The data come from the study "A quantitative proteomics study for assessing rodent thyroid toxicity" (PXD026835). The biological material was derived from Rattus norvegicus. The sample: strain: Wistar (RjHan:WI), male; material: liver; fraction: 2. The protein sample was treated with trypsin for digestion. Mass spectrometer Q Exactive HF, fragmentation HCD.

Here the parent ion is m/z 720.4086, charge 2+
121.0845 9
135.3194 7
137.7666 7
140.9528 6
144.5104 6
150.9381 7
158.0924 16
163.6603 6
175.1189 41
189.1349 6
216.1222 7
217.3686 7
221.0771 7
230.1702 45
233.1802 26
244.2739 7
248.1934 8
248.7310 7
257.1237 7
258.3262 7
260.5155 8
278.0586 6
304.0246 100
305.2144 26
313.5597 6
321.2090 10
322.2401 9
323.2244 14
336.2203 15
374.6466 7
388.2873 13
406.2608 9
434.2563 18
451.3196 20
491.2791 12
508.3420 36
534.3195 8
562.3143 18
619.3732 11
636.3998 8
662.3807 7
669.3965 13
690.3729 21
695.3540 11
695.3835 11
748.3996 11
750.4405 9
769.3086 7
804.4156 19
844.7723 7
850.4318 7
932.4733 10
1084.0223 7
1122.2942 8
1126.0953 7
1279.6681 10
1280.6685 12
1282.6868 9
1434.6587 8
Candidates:
  [+304.2071]-EGAQNQGK[+304.2071], almost certain
Elemental formula: C48[13C]14H104N14[15N]4O20
Monoisotopic mass: 1438.8025 Da
Mass error: +0.1 ppm
Matched intensity: 30%
Bonds covered: 7 of 7
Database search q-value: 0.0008
Protein: Ribosome-binding protein 1 (Rrbp1, F1M853)
Taxon: Rattus norvegicus
Neutral mass: 1438.803 Da
Residues whose order the peaks leave open: none
Assigned peaks: int. GAQ at 257.1237 | tag ion at 305.2144 | a1 at 406.2608 | b1 at 434.2563 | y1 at 451.3196 | b2 at 491.2791 | y2 at 508.3420 | a3 at 534.3195 | b3 at 562.3143 | y3-NH3 at 619.3732 | y3 at 636.3998 | a4 at 662.3807 | b4 at 690.3729 | y4 at 750.4405 | b5 at 804.4156 | b6 at 932.4733